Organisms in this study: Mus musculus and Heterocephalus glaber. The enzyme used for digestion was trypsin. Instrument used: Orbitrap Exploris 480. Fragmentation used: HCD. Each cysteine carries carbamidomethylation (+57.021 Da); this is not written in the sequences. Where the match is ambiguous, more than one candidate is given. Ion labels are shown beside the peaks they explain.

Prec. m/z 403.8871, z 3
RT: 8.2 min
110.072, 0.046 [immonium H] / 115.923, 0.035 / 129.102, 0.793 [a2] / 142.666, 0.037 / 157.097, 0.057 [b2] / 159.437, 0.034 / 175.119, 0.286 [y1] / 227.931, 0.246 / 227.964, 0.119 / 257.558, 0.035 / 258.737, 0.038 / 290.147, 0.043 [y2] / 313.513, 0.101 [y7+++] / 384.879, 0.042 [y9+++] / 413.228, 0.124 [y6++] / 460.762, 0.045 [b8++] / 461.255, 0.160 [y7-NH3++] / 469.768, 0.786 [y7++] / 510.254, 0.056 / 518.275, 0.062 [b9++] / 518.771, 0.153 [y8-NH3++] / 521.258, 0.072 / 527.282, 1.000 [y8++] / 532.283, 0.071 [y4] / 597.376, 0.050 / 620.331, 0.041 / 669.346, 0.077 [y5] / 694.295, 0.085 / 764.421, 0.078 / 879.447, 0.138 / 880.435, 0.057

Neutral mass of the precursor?
Neutral mass: 1208.639 Da; formula: (m/z − 1.00728) × 3.

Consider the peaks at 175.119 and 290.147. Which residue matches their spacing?
Gap 115.028: aspartate (D), residue mass 115.027.

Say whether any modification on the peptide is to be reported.
No reportable modification.

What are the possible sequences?
GVDIRHNKDR
Match confidence: 99%
Could also be: -